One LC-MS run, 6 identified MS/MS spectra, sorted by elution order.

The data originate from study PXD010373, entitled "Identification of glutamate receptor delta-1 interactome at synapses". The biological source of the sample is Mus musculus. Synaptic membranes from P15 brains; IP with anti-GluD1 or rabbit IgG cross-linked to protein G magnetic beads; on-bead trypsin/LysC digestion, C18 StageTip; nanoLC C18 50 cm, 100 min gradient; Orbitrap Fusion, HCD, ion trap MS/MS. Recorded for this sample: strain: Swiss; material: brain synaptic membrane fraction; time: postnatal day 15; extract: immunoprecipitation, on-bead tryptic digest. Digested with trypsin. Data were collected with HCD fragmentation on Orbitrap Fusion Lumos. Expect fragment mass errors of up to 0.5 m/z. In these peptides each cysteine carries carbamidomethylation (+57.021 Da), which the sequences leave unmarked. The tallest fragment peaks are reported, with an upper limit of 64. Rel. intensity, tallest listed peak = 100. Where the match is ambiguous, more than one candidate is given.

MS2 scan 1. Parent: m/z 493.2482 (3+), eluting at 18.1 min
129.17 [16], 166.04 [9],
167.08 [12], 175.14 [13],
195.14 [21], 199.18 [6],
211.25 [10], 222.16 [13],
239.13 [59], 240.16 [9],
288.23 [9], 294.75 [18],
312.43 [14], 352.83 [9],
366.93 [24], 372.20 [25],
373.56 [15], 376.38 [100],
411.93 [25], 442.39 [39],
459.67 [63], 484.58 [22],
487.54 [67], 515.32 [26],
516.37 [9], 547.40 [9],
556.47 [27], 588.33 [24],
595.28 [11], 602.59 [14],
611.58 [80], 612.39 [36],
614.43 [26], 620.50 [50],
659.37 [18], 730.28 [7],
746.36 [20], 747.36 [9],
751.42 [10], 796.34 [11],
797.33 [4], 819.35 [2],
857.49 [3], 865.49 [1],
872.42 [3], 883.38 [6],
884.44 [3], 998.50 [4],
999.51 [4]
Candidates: {"THQLDHSAHYLR": "confident, 99%"}
Monoisotopic mass: 1476.7222 Da
Backbone bonds with an ion: 10 of 11
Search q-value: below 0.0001
Source protein: Rho guanine nucleotide exchange factor TIAM1 (Tiam1, Q60610)
Protein positions: 797-808
Ion assignments: 487.54 p-H2O 3+ | 459.67 y11 3+ | 239.13 b2 | 620.50 y10 2+ | 442.39 y7 2+ | 556.47 y9 2+ | 366.93 b6 2+ | 588.33 y4 | 746.36 y6 | 659.37 y5 | 294.75 y4 2+ | 373.56 y6 2+ | 175.14 y1 | 595.28 b5 | 747.36 y6 isotope | 547.40 y9-H2O 2+ | 288.23 y2 | 883.38 y7 | 999.51 a9 | 998.50 y8 | 872.42 b8-H2O | 884.44 y7 isotope | 819.35 b7 | 865.49 y7-H2O

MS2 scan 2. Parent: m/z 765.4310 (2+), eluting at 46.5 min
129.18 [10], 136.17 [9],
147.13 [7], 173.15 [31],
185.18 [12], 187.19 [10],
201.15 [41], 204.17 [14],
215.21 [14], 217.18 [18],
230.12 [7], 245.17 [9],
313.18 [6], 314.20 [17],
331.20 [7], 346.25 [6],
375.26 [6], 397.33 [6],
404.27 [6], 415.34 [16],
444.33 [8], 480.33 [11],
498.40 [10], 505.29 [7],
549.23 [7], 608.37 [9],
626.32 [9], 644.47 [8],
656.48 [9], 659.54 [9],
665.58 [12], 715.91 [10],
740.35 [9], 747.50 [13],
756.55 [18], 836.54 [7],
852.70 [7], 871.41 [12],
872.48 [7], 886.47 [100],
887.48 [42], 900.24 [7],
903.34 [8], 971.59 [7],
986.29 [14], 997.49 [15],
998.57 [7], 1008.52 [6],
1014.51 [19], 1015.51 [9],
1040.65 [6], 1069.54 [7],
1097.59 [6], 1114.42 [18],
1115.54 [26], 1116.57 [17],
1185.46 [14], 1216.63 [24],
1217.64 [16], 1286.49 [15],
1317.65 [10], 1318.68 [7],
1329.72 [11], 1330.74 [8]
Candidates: {"TVLTTQPNGLTTVGK": "confident, 99%"}
Monoisotopic mass: 1528.8461 Da
Backbone bonds with an ion: 9 of 14
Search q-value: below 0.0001
Source protein: Dual specificity tyrosine-phosphorylation-regulated kinase 2 (Dyrk2, Q5U4C9)
Protein positions: 100-114
Ion assignments: 886.47 y9 | 887.48 y9 isotope | 201.15 b2 | 173.15 a2 | 1115.54 y11 | 1216.63 y12 | 1014.51 y10 | 756.55 p-H2O 2+ | 314.20 b3 | 1116.57 y11 isotope | 415.34 b4 | 1217.64 y12 isotope | 997.49 y10-NH3 | 204.17 y2 | 665.58 y13 2+ | 1329.72 y13 | 129.18 y1-H2O | 498.40 b5-H2O | 656.48 y13-H2O 2+ | 626.32 b6-H2O | 1015.51 y10 isotope | 1330.74 y13 isotope | 644.47 b6 | 147.13 y1 | 505.29 y5 | 998.57 y10-NH3 isotope | 1097.59 y11-H2O | 397.33 b4-H2O | 1008.52 b10-NH3 | 404.27 y4

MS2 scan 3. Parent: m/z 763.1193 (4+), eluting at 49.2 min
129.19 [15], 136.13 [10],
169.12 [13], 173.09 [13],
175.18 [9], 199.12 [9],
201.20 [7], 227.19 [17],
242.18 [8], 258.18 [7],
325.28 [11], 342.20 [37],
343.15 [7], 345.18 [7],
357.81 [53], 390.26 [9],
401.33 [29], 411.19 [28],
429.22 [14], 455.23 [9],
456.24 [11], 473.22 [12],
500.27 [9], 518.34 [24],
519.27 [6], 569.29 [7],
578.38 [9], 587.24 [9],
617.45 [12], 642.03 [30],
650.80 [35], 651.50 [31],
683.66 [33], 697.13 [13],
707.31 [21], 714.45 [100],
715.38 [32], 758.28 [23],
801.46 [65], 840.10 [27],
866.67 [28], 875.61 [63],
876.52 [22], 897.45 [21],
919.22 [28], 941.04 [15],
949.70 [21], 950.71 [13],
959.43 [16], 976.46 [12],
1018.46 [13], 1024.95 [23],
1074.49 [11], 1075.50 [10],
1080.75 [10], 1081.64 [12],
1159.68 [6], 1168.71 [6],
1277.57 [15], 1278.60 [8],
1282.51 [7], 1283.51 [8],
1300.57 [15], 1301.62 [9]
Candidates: {"QSEQPVKPVGPVMDDAAPEDSASPVSQQR": "probable, 90%"}
Monoisotopic mass: 3048.4458 Da
Backbone bonds with an ion: 11 of 28
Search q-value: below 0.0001
Ion assignments: 714.45 y6 | 801.46 y7 | 875.61 b17 2+ | 357.81 y6 2+ | 650.80 y12 2+ | 715.38 y6 isotope | 401.33 y7 2+ | 840.10 b16 2+ | 518.34 y4 | 959.43 y9 | 1300.57 y12 | 976.46 b9-NH3 | 473.22 b4 | 617.45 y5 | 1074.49 y10 | 456.24 b4-NH3 | 1080.75 b21-H2O 2+ | 1075.50 y10 isotope | 175.18 y1 | 199.12 b2-NH3 | 455.23 b4-H2O | 1301.62 y12 isotope | 500.27 y4-H2O | 1283.51 y12-NH3 | 1282.51 y12-H2O | 345.18 b3 | 519.27 y4 isotope | 1159.68 b23-H2O 2+ | 1168.71 b23 2+

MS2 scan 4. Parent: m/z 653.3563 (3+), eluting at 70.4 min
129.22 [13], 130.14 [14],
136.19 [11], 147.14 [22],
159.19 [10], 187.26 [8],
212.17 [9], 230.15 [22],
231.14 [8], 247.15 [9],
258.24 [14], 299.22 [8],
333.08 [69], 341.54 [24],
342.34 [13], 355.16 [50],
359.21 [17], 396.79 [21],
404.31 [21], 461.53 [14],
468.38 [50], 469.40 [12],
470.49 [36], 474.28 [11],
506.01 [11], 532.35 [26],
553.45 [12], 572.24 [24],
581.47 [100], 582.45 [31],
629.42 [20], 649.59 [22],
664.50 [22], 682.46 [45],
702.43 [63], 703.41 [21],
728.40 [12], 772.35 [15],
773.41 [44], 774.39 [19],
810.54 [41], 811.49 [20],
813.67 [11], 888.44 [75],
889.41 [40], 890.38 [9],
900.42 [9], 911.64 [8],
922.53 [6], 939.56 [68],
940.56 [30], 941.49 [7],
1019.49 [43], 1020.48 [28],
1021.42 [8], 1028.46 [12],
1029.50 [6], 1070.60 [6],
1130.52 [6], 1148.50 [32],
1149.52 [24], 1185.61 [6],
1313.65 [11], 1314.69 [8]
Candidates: {"RVVLLTQEMDAGIQAWK": "confident, 99%"}
Monoisotopic mass: 1957.0455 Da
Backbone bonds with an ion: 14 of 16
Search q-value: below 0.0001
Source protein: Large ribosomal subunit protein mL52 (Mrpl52, Q9D0Y8)
Protein positions: 75-91
Ion assignments: 581.47 b5 | 888.44 y8 | 333.08 y2 | 939.56 b8 | 702.43 y6 | 355.16 b3 | 468.38 b4 | 682.46 b6 | 773.41 y7 | 1019.49 y9 | 810.54 b7 | 889.41 y8 isotope | 470.49 b8 2+ | 1148.50 y10 | 582.45 b5 isotope | 940.56 b8 isotope | 1020.48 y9 isotope | 532.35 y4 | 1149.52 y10 isotope | 147.14 y1 | 664.50 b6-H2O | 703.41 y6 isotope | 404.31 y3 | 811.49 b7 isotope | 774.39 y7 isotope | 553.45 a5 | 469.40 b4 isotope | 813.67 b15 2+ | 1313.65 b12 | 159.19 imm. W | 1314.69 b12 isotope | 911.64 a8 | 1185.61 b10 | 1130.52 y10-H2O | 1070.60 b9 | 922.53 b8-NH3

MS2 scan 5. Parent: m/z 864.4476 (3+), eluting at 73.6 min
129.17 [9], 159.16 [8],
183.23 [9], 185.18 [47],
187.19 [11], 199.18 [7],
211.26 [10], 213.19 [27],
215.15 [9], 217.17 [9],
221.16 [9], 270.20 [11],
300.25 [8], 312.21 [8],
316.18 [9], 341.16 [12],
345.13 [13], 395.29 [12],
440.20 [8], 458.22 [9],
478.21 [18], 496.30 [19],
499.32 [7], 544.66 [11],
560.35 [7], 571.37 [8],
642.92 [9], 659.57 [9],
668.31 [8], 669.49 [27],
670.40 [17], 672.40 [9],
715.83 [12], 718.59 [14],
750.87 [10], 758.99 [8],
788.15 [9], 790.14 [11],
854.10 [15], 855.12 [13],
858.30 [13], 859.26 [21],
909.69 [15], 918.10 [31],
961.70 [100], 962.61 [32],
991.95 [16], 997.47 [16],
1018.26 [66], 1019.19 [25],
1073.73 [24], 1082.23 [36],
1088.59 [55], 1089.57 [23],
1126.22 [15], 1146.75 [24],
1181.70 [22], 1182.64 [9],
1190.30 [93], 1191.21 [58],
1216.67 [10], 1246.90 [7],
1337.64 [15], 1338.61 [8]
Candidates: {"VLSEQLSQQTELFAEIERNQTK": "probable, 90%"}
Monoisotopic mass: 2590.3239 Da
Backbone bonds with an ion: 11 of 21
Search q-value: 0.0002
Source protein: Microtubule-actin cross-linking factor 1, isoforms 1/2/3/4 (Macf1, Q9QXZ0)
Protein positions: 1311-1332
Ion assignments: 961.70 y16 2+ | 1190.30 y20 2+ | 1018.26 y17 2+ | 1088.59 y9 | 185.18 a2 | 1082.23 y18 2+ | 918.10 y15 2+ | 213.19 b2 | 1146.75 y19 2+ | 1089.57 y9 isotope | 854.10 y14 2+ | 790.14 y13 2+ | 788.15 b14 2+ | 129.17 y1-H2O | 300.25 b3 | 1246.90 y21 2+

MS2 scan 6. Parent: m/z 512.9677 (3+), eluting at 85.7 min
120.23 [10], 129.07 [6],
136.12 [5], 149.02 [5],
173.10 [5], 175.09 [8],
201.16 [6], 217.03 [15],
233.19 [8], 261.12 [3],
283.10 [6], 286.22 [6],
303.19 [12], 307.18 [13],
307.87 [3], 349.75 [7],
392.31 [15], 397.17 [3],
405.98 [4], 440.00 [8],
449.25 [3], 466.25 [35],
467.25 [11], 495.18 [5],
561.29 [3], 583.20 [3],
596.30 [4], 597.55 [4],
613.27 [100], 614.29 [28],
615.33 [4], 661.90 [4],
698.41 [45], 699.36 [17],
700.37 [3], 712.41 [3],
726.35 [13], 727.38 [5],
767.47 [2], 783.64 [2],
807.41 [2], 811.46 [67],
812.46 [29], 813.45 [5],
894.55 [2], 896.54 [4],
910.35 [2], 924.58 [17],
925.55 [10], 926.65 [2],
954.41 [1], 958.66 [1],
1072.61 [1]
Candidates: {"TLRVLDLIFYQR": "confident, 99%"}
Monoisotopic mass: 1535.8824 Da
Backbone bonds with an ion: 8 of 11
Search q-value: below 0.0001
Source protein: Rho guanine nucleotide exchange factor 11 (Arhgef11, Q68FM7)
Protein positions: 782-793
Ion assignments: 613.27 y4 | 811.46 b7 | 698.41 b6 | 466.25 y3 | 812.46 b7 isotope | 614.29 y4 isotope | 924.58 b8 | 699.36 b6 isotope | 726.35 y5 | 307.18 y4 2+ | 303.19 y2 | 467.25 y3 isotope | 120.23 imm. F | 925.55 b8 isotope | 175.09 y1 | 349.75 b6 2+ | 286.22 y2-NH3 | 727.38 y5 isotope | 136.12 imm. Y | 596.30 y4-NH3 | 661.90 y10 2+ | 449.25 y3-NH3 | 954.41 y7